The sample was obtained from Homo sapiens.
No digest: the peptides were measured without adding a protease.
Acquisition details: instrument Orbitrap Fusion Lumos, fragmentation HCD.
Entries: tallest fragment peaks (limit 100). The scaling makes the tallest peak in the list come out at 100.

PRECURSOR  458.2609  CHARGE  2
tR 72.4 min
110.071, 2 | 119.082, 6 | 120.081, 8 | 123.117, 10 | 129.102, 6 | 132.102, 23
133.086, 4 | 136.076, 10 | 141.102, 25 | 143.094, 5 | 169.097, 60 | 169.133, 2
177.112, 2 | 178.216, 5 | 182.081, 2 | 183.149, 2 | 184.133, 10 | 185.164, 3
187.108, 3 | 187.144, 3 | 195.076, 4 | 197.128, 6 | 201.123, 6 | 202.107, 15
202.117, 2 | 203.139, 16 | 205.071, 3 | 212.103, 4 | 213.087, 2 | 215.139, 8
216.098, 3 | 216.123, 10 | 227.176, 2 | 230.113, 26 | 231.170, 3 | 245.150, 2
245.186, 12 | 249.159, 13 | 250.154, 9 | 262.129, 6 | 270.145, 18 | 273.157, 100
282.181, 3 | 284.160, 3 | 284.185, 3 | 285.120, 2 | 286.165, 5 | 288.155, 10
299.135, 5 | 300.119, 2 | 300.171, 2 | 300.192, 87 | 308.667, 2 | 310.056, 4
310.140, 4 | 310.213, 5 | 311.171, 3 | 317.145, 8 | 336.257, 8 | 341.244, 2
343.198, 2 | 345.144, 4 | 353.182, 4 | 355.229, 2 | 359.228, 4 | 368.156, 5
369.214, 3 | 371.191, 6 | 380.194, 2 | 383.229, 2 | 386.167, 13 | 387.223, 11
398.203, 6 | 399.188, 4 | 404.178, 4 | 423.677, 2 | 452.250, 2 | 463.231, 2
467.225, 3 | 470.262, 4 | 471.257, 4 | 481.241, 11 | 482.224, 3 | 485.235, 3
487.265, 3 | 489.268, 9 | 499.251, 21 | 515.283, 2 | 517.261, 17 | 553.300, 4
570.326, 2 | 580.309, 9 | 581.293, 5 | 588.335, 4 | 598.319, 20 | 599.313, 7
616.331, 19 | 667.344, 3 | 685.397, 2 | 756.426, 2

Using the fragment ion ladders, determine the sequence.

The precursor appears at m/z 458.2609 with charge 2+; its neutral mass is 914.507 Da.

y-ion ladder, read starting at the C-terminus, from H2O plus a proton (19.018):
y1 132.102: +113.084 = L/I
y2 203.139: +71.037 = A
y3 300.192: +97.053 = P
Beyond the last y ion, up to the whole peptide (MH+): 615.32 = an unassigned stretch

b series from the N-terminal end, starting value H+ (1.007):
b2 230.113: +229.106 = a mass that would fit Q + T
b3 317.145: +87.032 = S
b4 404.178: +87.033 = S
b5 517.261: +113.083 = L/I
b6 616.331: +99.070 = V
Step from the final b ion to the whole peptide (MH+ - H2O): 281.17 = an unassigned stretch

Sequence with mass gaps: [229.106 Da]SSLVPAL. Read L as L or I.

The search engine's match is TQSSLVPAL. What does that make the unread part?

229.106 = TQ (calculated 229.106)
The peptide's calculated mass is 914.507 Da.

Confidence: 99%
Ions assigned:
m/z 132.102: y1
m/z 203.139: y2
m/z 300.192: y3
m/z 230.113: b2
m/z 317.145: b3
m/z 404.178: b4
m/z 517.261: b5
m/z 616.331: b6
m/z 282.181: y3-H2O
m/z 212.103: b2-H2O
m/z 213.087: b2-NH3
m/z 299.135: b3-H2O
m/z 300.119: b3-NH3
m/z 386.167: b4-H2O
m/z 499.251: b5-H2O
m/z 598.319: b6-H2O
m/z 202.117: a2
m/z 489.268: a5
m/z 588.335: a6
m/z 270.145: int. SSL-H2O
m/z 288.155: int. SSL
m/z 310.213: int. LVP
m/z 387.223: int. SSLV